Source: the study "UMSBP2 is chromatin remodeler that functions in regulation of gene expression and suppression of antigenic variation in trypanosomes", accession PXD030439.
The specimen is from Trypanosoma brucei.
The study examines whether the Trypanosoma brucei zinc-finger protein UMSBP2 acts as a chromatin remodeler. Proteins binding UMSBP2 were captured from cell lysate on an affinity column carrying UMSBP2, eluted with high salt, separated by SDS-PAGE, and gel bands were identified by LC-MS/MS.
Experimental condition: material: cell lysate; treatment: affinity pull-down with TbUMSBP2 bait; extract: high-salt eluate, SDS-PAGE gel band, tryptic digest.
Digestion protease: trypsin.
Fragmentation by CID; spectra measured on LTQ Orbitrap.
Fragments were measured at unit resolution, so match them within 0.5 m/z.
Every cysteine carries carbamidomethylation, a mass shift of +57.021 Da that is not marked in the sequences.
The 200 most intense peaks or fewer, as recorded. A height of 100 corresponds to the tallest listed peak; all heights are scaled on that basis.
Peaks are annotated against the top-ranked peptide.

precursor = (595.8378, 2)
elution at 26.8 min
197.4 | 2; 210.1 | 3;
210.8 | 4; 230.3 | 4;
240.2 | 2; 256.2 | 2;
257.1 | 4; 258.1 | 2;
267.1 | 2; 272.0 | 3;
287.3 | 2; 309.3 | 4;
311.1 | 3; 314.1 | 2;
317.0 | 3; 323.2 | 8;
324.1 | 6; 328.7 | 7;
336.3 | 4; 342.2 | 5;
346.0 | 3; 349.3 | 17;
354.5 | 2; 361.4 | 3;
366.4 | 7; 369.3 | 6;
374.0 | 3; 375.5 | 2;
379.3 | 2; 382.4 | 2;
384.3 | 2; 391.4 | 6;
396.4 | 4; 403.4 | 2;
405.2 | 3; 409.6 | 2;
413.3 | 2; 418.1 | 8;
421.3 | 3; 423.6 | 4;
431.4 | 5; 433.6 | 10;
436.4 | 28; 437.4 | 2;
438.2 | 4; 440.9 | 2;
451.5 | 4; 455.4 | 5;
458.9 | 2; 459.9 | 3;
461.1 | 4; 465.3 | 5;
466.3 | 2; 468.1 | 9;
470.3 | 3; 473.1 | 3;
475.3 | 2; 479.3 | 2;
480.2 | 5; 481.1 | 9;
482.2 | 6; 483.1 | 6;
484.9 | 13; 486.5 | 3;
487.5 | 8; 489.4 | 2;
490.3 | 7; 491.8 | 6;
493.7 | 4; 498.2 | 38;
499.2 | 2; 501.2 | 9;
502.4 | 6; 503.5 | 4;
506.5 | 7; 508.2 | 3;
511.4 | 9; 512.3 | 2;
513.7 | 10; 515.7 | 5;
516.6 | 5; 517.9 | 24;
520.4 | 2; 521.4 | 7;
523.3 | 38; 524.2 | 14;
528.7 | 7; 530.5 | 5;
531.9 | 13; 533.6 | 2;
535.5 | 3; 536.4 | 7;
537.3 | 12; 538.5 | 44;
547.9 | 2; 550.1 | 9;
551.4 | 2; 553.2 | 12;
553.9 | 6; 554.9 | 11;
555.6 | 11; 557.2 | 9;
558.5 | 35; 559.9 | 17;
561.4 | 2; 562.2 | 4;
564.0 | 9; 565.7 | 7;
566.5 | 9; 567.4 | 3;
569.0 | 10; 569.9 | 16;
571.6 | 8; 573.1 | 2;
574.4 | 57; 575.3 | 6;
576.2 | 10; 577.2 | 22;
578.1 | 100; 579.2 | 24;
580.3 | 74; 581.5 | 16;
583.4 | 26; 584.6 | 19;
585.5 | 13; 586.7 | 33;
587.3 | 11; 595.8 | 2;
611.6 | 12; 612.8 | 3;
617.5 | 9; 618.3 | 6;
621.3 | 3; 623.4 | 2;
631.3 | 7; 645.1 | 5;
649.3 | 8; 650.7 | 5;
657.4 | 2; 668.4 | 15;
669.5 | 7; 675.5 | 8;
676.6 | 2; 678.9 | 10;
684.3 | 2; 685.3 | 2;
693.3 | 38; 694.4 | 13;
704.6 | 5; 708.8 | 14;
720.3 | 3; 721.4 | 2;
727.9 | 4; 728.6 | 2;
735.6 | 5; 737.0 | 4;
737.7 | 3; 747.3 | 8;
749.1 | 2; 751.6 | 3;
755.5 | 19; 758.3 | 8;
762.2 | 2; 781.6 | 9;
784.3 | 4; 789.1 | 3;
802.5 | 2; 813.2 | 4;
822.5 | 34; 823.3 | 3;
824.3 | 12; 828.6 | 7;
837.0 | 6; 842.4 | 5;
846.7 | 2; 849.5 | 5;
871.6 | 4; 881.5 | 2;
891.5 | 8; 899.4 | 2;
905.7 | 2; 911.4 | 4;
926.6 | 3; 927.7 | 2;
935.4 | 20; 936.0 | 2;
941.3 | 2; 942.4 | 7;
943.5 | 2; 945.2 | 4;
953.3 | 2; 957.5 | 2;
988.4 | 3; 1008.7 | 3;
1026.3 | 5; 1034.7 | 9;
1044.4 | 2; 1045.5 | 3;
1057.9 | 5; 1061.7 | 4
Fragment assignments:
- y(3), 349.3
- y(5), 523.3
- y(6), 580.3
- y(7), 693.3
- y(8), 822.5
- y(10), 1034.7
- y(10)^2+, 517.9
- b(4), 369.3
- b(5), 498.2
- b(7), 668.4
- b(8), 755.5
- y(11)-H2O^2+, 558.5
- a(6), 583.4
- p-H2O^2+, 586.7
- b(5) isotope, 499.2
- y(5) isotope, 524.2
- y(6) isotope, 581.5
- b(7) isotope, 669.5
- y(7) isotope, 694.4
Peptide matches:
#1 GVVLEIGSSTTK | 99%
Modified residues: none; Formula: C51H91N13O19; Calculated mass: 1189.6554 Da; Protein: PPIase cyclophilin-type domain-containing protein (TB927.1.1720, Q4GZ47); Location: 117-128; Protein's organism: Trypanosoma brucei; Stretches of unproven order: G1-V2, V3-L4, T10-K12